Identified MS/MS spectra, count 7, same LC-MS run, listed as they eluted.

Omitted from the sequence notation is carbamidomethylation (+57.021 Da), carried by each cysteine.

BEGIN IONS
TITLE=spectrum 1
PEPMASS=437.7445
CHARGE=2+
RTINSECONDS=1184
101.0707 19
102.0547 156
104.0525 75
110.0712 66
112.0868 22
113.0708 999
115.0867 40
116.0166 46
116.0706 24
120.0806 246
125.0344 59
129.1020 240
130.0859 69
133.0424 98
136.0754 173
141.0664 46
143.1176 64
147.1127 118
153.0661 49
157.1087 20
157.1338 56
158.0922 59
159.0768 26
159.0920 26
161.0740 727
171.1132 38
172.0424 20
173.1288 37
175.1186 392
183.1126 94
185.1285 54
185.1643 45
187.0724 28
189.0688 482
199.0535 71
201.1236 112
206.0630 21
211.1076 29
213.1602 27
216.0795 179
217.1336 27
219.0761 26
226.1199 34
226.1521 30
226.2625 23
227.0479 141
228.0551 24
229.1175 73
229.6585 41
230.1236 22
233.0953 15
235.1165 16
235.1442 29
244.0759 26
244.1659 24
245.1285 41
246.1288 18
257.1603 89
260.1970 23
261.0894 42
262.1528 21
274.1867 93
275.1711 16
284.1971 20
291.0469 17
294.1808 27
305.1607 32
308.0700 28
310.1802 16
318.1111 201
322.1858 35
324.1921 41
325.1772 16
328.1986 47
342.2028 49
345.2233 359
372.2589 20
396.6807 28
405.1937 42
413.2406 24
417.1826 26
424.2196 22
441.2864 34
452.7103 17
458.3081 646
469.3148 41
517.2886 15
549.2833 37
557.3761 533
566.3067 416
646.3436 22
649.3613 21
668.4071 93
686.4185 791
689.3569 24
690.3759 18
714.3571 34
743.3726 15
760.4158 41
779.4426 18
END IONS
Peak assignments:
175.12 y1
274.19 y2
345.22 y3
458.31 y4
229.66 y4++
557.38 y5
686.42 y6
189.07 b2
318.11 b3
417.18 b4
157.11 y1-H2O
158.09 y1-NH3
257.16 y2-NH3
328.20 y3-NH3
668.41 y6-H2O
161.07 a2
143.12 int. AV-CO
157.13 int. LA-CO
171.11 int. AV
185.13 int. LA
185.16 int. VL-CO
201.12 int. EV-CO
211.11 int. EV-H2O
213.16 int. VL
229.12 int. EV
233.10 int. ME-CO
261.09 int. ME
284.20 int. VLA
324.19 int. EVL-H2O
342.20 int. EVL
413.24 int. EVLA
102.05 immonium E
104.05 immonium M
112.09 immonium R-NH3
230.12 int. EV 13C
Possible identities: {"GMEVLAVR": "99%"}

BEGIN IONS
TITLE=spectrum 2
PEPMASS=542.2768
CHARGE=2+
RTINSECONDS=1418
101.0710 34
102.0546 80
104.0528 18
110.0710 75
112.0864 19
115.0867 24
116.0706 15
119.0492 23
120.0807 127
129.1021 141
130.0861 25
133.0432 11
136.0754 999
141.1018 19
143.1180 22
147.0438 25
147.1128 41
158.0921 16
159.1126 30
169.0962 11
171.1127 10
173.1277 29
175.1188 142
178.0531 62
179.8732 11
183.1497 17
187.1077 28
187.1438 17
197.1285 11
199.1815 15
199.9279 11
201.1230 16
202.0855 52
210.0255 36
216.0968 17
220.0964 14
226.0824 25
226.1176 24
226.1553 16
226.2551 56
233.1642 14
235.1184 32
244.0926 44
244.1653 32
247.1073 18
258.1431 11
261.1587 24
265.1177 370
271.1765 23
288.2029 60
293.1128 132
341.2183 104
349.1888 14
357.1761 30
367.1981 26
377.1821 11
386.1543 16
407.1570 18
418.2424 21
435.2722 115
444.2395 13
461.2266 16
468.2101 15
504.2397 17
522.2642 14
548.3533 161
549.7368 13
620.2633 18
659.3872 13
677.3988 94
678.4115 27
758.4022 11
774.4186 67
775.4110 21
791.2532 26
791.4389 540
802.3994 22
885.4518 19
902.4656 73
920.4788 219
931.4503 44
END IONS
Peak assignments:
175.12 y1
288.20 y2
435.27 y3
548.35 y4
677.40 y5
791.44 y6
920.48 y7
293.11 b2
407.16 b3
158.09 y1-NH3
271.18 y2-NH3
418.24 y3-NH3
659.39 y5-H2O
774.42 y6-NH3
902.47 y7-H2O
265.12 a2
216.10 int. EN-CO
226.08 int. EN-H2O
233.16 int. LF-CO
244.09 int. EN
261.16 int. LF
357.18 int. NEL
102.05 immonium E
112.09 immonium R-NH3
120.08 immonium F
136.08 immonium Y
Possible identities: {"YENELFLR": "99%"}

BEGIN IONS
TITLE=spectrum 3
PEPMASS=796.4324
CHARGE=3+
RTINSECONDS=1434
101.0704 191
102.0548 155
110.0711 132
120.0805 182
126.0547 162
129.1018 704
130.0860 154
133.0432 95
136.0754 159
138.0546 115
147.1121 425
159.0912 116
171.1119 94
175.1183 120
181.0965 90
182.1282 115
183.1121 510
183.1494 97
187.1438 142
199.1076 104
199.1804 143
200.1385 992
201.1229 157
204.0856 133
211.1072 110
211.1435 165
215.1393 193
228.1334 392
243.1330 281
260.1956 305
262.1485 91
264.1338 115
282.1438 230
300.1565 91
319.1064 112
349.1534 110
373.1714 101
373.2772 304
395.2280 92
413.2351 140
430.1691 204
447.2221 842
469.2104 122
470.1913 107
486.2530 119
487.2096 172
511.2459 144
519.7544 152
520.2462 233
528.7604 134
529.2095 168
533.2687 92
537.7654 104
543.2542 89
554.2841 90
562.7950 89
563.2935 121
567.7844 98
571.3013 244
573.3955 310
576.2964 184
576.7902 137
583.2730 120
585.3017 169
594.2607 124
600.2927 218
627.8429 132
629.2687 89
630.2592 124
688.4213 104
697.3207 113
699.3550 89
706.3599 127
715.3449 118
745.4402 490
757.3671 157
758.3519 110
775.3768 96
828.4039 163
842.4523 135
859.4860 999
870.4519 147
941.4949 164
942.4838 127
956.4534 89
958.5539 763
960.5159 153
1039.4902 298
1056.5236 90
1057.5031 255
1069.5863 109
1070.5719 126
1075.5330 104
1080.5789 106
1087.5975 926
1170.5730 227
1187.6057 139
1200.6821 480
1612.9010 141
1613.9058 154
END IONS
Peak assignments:
147.11 y1
260.20 y2
373.28 y3
187.14 y3++
573.40 y5
688.42 y6
745.44 y7
859.49 y8
958.55 y9
1087.60 y10
1200.68 y11
1612.90 y15
1080.58 y20++
228.13 b2
775.38 b7
537.77 b10++
1187.61 b11
129.10 y1-H2O
130.09 y1-NH3
842.45 y8-NH3
1069.59 y10-H2O
1070.57 y10-NH3
211.11 b2-NH3
529.21 b5-NH3
629.27 b6-H2O
630.26 b6-NH3
757.37 b7-H2O
758.35 b7-NH3
956.45 b9-NH3
1057.50 b10-NH3
528.76 b10-H2O++
1170.57 b11-NH3
585.30 b11-H2O++
706.36 b13-H2O++
101.07 a1
200.14 a2
171.11 int. PT-CO
181.10 int. PT-H2O
183.11 int. TV-H2O
199.11 int. PT
201.12 int. TV
215.14 int. TI
243.13 int. IE
282.14 int. PTT-H2O
300.16 int. PTT
319.11 int. GNM[+15.9949]
373.17 int. GDTV
413.24 int. PTTI
102.05 immonium E
1613.91 y15 13C
Possible identities: {"QVGNM[+15.9949]TKPTTIIEVNGDTVIIK": "99%"}

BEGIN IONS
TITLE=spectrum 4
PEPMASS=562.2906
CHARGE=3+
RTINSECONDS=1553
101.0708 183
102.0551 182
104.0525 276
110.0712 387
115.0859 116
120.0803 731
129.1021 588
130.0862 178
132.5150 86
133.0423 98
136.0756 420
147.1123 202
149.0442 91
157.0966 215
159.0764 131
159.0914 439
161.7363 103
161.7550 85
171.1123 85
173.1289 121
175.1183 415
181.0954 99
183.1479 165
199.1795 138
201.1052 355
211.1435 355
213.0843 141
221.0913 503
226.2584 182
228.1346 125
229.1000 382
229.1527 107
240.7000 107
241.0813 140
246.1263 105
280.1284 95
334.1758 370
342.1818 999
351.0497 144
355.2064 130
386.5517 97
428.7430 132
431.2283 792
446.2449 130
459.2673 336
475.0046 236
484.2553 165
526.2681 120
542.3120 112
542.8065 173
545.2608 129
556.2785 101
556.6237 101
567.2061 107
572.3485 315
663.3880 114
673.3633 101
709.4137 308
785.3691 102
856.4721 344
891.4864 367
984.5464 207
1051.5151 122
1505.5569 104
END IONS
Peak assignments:
175.12 y1
459.27 y4
572.35 y5
709.41 y6
355.21 y6++
856.47 y7
428.74 y7++
984.55 y8
542.31 y9++
484.26 y8-NH3++
241.08 b2-NH3
101.07 a1
556.28 prec-H2O+++
556.62 prec-NH3+++
102.06 immonium E
110.07 immonium H
120.08 immonium F
159.09 immonium W
Possible identities: {"QEASWVQFHLGINR": "99%"}

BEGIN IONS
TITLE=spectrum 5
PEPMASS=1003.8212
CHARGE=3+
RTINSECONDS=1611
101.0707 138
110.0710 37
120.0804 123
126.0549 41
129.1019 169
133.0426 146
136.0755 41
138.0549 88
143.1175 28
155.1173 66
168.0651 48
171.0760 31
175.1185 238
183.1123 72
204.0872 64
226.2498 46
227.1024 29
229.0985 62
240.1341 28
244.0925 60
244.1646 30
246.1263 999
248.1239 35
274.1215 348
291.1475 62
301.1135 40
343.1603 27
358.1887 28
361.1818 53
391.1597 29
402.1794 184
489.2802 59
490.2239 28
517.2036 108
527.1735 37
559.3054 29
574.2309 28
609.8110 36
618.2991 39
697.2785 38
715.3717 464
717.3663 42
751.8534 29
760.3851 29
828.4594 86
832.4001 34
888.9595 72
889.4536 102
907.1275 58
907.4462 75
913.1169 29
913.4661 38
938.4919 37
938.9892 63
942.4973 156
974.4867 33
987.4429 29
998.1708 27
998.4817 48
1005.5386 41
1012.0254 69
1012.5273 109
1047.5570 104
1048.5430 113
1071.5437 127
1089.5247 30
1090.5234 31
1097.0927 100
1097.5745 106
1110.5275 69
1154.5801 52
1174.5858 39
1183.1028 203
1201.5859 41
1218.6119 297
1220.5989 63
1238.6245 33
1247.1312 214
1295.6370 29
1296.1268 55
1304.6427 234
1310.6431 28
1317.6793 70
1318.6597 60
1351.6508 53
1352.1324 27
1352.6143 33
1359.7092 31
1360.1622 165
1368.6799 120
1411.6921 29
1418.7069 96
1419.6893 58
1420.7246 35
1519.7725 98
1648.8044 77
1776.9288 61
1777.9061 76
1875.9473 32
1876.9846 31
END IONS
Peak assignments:
175.12 y1
361.18 y3
489.28 y4
715.37 y6
358.19 y6++
828.46 y7
942.50 y8
1071.54 y9
1218.61 y10
609.81 y10++
1317.68 y11
1418.71 y12
1519.77 y13
760.39 y13++
1648.80 y14
1776.93 y15
888.96 y15++
1875.95 y16
938.49 y16++
1012.03 y17++
1047.56 y18++
1097.09 y19++
1154.58 y20++
1183.10 y21++
1247.13 y23++
1304.64 y24++
1368.68 y25++
274.12 b2
402.18 b3
517.20 b4
574.23 b5
1201.59 y10-NH3
1174.59 y21-NH3++
1238.62 y23-NH3++
1295.64 y24-H2O++
1296.13 y24-NH3++
1360.16 y25-NH3++
1351.65 b25-H2O++
1352.13 b25-NH3++
133.04 a1
246.13 a2
227.10 int. PE
244.09 int. QD
301.11 int. QDG
343.16 int. AGDV
391.16 int. FEN
101.07 immonium Q
120.08 immonium F
889.45 y15++ 13C
938.99 y16++ 13C
1012.53 y17++ 13C
Possible identities: {"CLQDGAGDVAFVKETTVFENLPEKADR": "99%"}

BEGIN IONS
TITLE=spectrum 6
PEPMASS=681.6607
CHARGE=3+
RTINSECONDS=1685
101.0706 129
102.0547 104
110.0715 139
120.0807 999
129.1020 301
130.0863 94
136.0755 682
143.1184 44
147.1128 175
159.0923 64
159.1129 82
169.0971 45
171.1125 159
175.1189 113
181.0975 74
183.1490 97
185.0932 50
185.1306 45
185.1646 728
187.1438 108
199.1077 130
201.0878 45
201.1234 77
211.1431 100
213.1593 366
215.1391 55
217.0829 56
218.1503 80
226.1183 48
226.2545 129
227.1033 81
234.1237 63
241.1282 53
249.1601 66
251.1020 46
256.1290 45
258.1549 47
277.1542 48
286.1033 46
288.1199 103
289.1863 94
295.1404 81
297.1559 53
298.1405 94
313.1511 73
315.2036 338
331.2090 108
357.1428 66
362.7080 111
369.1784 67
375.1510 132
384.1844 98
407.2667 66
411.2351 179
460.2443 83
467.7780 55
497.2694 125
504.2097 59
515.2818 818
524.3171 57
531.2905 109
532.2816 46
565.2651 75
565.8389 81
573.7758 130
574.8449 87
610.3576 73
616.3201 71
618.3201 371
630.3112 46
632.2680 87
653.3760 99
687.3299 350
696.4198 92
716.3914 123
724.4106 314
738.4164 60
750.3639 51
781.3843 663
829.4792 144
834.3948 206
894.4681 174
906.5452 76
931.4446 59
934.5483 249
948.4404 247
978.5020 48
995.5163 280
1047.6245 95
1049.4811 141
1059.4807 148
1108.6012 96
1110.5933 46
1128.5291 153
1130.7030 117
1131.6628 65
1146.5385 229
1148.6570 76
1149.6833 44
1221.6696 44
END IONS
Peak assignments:
147.11 y1
218.15 y2
289.19 y3
515.28 y5
630.31 y6
687.33 y7
834.39 y8
948.44 y9
1049.48 y10
1146.54 y11
573.78 y11++
213.16 b2
750.36 b7
129.10 y1-H2O
130.09 y1-NH3
201.12 y2-NH3
497.27 y5-H2O
1128.53 y11-H2O
565.27 y11-NH3++
532.28 b5-H2O
185.16 a2
171.11 int. PT-CO
181.10 int. PT-H2O
199.11 int. PT
201.09 int. EA
217.08 int. SE
227.10 int. PE
249.16 int. LY-CO
251.10 int. YS
277.15 int. LY
288.12 int. SEA
295.14 int. PTN-H2O
298.14 int. PEA
313.15 int. PTN
369.18 int. PEAA
375.15 int. SSEA
632.27 int. PTNFGD
102.05 immonium E
120.08 immonium F
136.08 immonium Y
Possible identities: {"VLYSSEAFPTNFGDPEAAK": "99%"}

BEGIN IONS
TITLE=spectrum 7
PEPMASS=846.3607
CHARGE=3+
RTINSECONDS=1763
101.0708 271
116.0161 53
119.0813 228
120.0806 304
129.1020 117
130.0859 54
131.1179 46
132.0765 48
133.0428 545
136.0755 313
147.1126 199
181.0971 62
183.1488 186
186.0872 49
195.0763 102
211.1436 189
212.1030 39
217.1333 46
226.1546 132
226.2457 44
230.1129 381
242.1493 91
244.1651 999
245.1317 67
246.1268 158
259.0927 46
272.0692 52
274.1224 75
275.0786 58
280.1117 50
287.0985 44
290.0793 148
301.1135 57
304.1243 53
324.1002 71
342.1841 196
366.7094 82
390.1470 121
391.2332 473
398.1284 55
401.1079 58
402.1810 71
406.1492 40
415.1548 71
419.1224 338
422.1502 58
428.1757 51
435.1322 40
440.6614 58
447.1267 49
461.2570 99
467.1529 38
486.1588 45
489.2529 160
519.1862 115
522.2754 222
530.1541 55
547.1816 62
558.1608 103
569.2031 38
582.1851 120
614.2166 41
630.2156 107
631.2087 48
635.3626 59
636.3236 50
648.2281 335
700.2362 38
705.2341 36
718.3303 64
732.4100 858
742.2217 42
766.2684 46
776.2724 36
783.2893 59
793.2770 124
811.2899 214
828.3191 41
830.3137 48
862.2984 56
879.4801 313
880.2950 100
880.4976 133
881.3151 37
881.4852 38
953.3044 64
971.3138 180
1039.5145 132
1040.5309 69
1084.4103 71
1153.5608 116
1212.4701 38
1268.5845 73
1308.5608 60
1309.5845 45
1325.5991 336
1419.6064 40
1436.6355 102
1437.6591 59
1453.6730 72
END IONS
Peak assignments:
147.11 y1
244.17 y2
391.23 y3
522.28 y4
635.36 y5
732.41 y6
366.71 y6++
879.48 y7
1039.51 y8
1153.56 y9
1268.58 y10
1325.60 y11
1453.67 y12
230.11 b2
390.15 b3
519.19 b4
648.23 b5
811.29 b6
971.31 b7
1084.41 b8
1212.47 b9
129.10 y1-H2O
130.09 y1-NH3
226.15 y2-H2O
1308.56 y11-NH3
1436.64 y12-NH3
718.33 y12-H2O++
212.10 b2-H2O
630.22 b5-H2O
631.21 b5-NH3
793.28 b6-H2O
953.30 b7-H2O
183.15 int. PI-CO
186.09 int. QG
211.14 int. PI
242.15 int. IQ
245.13 int. IM
246.13 int. CI-CO
259.09 int. EE
272.07 int. CE-H2O
274.12 int. CI
275.08 int. NC
287.10 int. GDN
290.08 int. CE
301.11 int. QGD
324.10 int. YC
342.18 int. PIM
402.18 int. CIQ
415.15 int. QGDN
419.12 int. CEE
422.15 int. NCF
447.13 int. GDNC
489.25 int. FPIM
547.18 int. QCEE
582.19 int. CEEY
101.07 immonium Q
120.08 immonium F
133.04 immonium C(cam)
136.08 immonium Y
Possible identities: {"TQCEEYCIQGDNCFPIMFPK": "99%"}

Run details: Digestion was done with trypsin. Acquisition instrument: Orbitrap Exploris 480.